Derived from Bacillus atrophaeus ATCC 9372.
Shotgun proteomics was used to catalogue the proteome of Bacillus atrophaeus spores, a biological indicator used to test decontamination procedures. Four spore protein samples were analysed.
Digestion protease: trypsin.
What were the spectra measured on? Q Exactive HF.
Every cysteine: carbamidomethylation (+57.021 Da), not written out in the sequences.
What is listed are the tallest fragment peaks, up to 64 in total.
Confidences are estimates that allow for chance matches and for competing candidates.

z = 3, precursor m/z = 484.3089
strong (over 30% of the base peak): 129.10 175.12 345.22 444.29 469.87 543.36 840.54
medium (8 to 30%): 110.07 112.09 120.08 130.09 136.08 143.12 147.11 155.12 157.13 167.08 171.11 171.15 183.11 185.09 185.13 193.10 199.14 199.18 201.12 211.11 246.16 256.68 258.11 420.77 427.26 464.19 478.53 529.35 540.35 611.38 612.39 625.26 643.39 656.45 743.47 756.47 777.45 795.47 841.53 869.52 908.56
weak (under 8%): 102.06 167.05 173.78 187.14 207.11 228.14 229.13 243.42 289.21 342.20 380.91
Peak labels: 112.09 (immonium R-NH3), 143.12 (internal VA-CO), 157.13 (a2), 167.08 (internal PS-H2O), 171.11 (internal VA), 171.15 (internal VV-CO), 175.12 (y1), 183.11 (internal SL-H2O), 185.09 (internal PS), 185.13 (b2), 199.14 (internal VV), 201.12 (internal SL), 228.14 (internal QV), 229.13 (y2-NH3), 246.16 (y2), 345.22 (y3), 420.77 (y8^2), 427.26 (y4-NH3), 444.29 (y4), 540.35 (b5), 543.36 (y5), 656.45 (y6), 743.47 (y7), 777.45 (b8-H2O), 795.47 (b8), 840.54 (y8), 908.56 (b9)
Assignment: AIKQVAPSLVVVAR
ID confidence: 0.99
Other candidates: none
PTMs: none
Elemental formula: C66H119N19O17
Precursor error: +1.2 ppm
Explained intensity: 56%
Backbone bonds with an ion: 10 of 13
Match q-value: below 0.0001
Stretches of unproven order: A1-I2, K3-V5